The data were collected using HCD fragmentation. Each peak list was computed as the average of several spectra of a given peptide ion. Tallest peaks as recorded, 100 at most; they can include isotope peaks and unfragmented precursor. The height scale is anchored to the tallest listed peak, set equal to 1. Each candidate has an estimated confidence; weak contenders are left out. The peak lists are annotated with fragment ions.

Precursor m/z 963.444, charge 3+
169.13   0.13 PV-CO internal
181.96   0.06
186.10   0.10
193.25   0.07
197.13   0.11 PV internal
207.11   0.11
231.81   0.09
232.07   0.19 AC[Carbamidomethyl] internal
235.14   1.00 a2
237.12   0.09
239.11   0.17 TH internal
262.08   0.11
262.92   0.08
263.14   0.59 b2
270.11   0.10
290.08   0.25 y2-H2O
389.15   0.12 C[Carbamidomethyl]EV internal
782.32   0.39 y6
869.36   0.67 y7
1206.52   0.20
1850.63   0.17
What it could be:
1. VYAC[Carbamidomethyl]EVTHQGLSSPVTK[Hex]SFNRGEC[Carbamidomethyl] (60%)